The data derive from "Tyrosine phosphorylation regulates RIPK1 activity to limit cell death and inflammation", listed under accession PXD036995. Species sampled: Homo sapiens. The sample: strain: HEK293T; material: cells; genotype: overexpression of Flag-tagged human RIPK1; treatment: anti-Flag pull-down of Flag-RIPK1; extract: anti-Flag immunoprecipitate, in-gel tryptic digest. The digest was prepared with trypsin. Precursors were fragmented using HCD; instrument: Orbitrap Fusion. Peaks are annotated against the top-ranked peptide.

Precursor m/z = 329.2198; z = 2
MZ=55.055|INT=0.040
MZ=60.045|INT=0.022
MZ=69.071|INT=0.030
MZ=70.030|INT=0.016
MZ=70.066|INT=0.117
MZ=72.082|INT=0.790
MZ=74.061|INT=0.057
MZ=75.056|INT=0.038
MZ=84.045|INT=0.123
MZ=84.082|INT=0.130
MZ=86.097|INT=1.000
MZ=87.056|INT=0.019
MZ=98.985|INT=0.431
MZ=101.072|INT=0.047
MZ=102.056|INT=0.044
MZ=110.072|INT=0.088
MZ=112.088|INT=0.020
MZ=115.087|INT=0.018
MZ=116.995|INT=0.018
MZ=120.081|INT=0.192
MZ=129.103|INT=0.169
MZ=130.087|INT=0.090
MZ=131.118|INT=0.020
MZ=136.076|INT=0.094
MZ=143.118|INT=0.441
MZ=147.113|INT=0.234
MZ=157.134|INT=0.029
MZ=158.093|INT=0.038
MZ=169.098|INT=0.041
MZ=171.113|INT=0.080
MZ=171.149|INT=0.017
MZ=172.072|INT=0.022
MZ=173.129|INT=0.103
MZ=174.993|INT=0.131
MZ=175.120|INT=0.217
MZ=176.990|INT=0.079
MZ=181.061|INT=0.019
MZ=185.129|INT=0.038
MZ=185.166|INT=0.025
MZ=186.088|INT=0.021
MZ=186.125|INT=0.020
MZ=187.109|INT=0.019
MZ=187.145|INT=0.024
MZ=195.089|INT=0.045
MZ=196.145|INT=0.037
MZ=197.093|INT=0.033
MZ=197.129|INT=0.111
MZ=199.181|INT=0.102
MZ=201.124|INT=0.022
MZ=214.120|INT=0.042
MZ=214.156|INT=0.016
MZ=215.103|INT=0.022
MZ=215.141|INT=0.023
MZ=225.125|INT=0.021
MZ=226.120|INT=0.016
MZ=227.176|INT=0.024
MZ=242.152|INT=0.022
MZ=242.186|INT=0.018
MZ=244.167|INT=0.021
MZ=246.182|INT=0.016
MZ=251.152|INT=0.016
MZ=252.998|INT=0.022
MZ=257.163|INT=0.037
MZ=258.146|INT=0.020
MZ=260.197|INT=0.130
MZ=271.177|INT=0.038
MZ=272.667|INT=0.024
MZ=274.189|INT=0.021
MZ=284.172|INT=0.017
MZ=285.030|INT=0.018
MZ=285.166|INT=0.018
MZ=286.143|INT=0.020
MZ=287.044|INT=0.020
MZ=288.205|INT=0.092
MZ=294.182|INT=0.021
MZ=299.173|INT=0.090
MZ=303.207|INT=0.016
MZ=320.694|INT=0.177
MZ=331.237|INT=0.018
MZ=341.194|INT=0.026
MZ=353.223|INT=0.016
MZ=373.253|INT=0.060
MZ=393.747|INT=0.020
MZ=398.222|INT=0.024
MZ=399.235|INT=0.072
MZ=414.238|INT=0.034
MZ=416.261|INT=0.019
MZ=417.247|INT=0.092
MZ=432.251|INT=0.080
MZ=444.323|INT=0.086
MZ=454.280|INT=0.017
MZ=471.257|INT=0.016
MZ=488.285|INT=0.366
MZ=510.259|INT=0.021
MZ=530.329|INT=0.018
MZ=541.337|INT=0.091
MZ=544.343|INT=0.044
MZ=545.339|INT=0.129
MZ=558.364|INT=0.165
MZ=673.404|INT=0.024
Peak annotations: [(147.113, "y1 +K"), (246.182, "y2 +V"), (303.207, "y3 +G"), (244.167, "y5++ +AL"), (544.343, "y6 +G"), (171.113, "b2 +IG"), (242.152, "b3 +A"), (129.103, "y1-H2O"), (130.087, "y1-NH3"), (143.118, "a2"), (214.156, "a3"), (299.173, "internal-GALG"), (72.082, "imm(V)"), (84.082, "imm(K-NH3)"), (86.097, "imm(L/I)")]
Assignment: IGALGVK, probability 0.85
PTMs: none
Elemental formula: C30H56N8O8
Precursor error: +4.5 ppm
Organism: Homo sapiens